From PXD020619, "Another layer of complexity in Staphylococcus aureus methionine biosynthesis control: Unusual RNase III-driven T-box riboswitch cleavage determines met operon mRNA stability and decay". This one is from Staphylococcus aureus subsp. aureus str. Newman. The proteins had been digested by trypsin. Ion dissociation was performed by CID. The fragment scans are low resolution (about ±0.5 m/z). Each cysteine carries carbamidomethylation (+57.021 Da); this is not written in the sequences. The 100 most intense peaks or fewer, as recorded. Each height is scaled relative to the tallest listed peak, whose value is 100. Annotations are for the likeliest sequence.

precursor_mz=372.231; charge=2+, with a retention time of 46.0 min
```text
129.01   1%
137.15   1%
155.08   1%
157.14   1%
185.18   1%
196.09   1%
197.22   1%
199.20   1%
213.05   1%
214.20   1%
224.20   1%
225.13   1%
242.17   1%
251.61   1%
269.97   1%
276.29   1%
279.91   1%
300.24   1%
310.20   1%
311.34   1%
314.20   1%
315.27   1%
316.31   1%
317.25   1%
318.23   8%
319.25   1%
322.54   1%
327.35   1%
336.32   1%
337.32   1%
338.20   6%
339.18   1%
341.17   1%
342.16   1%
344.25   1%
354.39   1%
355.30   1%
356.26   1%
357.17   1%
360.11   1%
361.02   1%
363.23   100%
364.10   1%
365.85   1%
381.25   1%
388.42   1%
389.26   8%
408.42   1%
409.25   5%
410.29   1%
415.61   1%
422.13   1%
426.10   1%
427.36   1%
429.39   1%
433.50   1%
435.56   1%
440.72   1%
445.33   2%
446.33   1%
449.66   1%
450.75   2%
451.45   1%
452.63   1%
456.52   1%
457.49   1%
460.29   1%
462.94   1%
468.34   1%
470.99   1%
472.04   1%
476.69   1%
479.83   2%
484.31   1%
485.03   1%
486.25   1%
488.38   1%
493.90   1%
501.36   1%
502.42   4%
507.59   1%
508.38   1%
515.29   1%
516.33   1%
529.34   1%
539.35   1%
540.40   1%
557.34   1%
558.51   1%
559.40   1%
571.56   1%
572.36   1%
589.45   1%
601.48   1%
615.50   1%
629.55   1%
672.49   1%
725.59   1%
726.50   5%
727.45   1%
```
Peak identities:
389.26	y3 +FSK(+8.01)
502.42	b5
338.20	b4-NH3
363.23	precursor-H2O++
Suggested sequence: IAVAFSK(+8.01)
Estimated confidence: low, 50%
Precursor neutral mass: 742.447 Da